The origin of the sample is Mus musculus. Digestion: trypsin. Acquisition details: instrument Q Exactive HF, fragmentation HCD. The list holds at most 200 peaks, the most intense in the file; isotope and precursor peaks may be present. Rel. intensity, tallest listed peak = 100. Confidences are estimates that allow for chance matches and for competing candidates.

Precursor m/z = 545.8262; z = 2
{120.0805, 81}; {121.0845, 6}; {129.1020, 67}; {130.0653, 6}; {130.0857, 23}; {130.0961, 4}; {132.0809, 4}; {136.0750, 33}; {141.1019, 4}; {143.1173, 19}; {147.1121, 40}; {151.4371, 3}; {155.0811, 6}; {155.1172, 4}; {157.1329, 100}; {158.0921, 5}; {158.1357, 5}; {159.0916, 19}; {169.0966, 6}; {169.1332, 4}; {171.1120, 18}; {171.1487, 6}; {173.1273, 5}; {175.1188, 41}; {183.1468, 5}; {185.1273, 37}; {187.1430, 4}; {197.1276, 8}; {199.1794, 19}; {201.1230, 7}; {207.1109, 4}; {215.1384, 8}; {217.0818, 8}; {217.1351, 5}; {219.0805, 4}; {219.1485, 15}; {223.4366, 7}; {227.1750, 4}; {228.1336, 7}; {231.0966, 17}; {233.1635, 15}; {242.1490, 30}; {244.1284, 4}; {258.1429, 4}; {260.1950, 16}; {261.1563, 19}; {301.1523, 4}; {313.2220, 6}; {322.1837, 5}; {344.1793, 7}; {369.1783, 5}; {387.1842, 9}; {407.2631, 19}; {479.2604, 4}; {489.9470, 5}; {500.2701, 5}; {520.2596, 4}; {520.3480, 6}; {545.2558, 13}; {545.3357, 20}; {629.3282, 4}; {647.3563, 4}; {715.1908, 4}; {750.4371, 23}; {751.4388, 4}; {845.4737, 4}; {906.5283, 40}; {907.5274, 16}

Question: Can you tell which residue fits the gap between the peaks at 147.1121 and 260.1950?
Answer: Gap: 113.0829 | Match: leucine or isoleucine (L/I) | Residue mass: 113.0841

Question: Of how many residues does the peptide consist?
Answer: Number of residues: 10.

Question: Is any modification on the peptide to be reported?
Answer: No, there is none to report.

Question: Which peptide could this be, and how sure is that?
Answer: {"ALGVTEIFIK": 0.99}

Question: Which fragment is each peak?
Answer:
- Imm-F, 120.0805
- Imm-F isotope, 121.0845
- y1-H2O, 129.1020
- y1-NH3, 130.0857
- int LG-CO, 143.1173
- y1, 147.1121
- a2, 157.1329
- a2 isotope, 158.1357
- int LG, 171.1120
- int VT-CO, 173.1273
- b2, 185.1273
- int VT, 201.1230
- int TE, 231.0966
- int IF-CO, 233.1635
- b3, 242.1490
- int GVT, 258.1429
- y2, 260.1950
- int IF, 261.1563
- int TEI, 344.1793
- int GVTE, 387.1842
- y3, 407.2631
- y4, 520.3480
- y6, 750.4371
- y6 isotope, 751.4388
- y8, 906.5283
- y8 isotope, 907.5274

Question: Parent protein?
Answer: Neuroserpin (Serpini1, O35684), residues 309 to 318.